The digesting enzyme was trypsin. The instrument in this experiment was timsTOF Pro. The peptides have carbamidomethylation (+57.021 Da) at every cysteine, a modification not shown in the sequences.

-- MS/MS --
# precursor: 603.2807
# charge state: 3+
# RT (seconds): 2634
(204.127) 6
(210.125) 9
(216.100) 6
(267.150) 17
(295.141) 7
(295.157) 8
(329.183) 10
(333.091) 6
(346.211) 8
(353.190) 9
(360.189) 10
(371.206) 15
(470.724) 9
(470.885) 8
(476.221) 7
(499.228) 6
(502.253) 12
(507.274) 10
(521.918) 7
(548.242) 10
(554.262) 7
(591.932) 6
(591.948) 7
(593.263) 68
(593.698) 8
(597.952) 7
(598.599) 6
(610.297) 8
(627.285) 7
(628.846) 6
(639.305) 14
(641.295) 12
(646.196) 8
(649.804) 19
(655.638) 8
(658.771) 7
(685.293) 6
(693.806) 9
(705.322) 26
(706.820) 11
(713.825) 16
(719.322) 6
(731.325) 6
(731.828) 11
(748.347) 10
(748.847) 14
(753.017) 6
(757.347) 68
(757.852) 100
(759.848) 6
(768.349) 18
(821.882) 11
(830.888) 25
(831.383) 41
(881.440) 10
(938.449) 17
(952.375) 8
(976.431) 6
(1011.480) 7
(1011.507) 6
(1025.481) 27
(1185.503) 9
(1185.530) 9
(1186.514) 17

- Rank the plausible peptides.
  FFSQICSGLEHMHSK
Estimated probability: 99%

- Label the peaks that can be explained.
  y3 (371.206), y4 (502.253), y5 (639.305), y6 (768.349), y7 (881.440), y8 (938.449), y9 (1025.481), y10 (1185.503), y10++ (593.263), y11++ (649.804), y12++ (713.825), y12+++ (476.221), y13++ (757.347), y14++ (830.888), y14+++ (554.262), b2 (295.141), b12++ (719.322), y3-H2O (353.190), y11-NH3++ (641.295), y12-NH3++ (705.322), y13-H2O++ (748.347), y13-NH3++ (748.847), y14-H2O++ (821.882), a2 (267.150), internal-SQ (216.100), internal-SQI (329.183), y13++ 13C (757.852), y14++ 13C (831.383)